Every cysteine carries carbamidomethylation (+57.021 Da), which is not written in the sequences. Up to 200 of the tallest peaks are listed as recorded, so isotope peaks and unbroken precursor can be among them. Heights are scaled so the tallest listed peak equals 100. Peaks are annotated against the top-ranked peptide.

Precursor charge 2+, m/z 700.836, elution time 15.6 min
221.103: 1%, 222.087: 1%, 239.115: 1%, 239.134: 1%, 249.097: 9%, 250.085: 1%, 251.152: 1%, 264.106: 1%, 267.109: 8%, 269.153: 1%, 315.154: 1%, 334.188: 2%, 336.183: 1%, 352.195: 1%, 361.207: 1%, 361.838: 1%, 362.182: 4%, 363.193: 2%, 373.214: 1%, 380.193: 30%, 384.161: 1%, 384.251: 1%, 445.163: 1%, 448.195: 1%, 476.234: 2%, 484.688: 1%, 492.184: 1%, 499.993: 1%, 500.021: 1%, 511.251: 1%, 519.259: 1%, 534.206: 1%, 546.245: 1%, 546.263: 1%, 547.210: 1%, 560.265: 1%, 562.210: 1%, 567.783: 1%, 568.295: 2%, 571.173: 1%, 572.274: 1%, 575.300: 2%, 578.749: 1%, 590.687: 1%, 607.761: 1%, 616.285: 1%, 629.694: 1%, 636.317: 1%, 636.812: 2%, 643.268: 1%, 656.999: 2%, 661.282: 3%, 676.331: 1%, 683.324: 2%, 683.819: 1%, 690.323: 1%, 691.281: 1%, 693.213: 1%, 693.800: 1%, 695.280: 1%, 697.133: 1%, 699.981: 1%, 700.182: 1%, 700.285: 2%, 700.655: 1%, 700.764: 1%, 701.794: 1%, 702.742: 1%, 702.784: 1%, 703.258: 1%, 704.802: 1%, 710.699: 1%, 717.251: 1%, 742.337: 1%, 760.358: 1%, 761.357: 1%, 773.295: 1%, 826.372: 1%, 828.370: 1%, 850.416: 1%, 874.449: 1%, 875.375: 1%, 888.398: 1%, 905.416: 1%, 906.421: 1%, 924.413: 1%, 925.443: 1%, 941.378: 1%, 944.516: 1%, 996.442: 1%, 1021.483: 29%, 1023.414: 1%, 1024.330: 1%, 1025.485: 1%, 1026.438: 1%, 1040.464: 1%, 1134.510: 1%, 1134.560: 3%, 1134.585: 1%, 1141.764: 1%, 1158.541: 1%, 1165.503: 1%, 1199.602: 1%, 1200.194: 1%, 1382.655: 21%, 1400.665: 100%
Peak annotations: 361.207 y3, 476.234 y4, 575.300 y5, 690.323 y6, 924.413 y8, 1021.483 y9, 511.251 y9^2, 1134.560 y10, 567.783 y10^2, 636.317 y11^2, 267.109 b2, 380.193 b3, 826.372 b7, 925.443 b8, 1040.464 b9, 249.097 b2-H2O, 362.182 b3-H2O, 546.263 b5-H2O, 239.115 a2, 352.195 a3, 1400.665 parent, 661.282 PSFDVD internal
Peptide call: EHLPSFDVDVDK
Confidence in the match: almost certain
Modifications: none
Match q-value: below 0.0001
Protein match: Probable ferric reductase transmembrane component 8 (FRE8, Q12209)
Protein positions: 12-23
Taxon: Saccharomyces cerevisiae
Measured neutral mass: 1399.657 Da

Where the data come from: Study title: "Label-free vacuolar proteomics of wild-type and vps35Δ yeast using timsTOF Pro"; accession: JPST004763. Sample source (organism): Saccharomyces cerevisiae. Sample conditions: strain: BY4741; material: isolated vacuoles; genotype: wild type; time: stationary phase. The digest was prepared with trypsin. Mass spectrometer used: timsTOF Pro.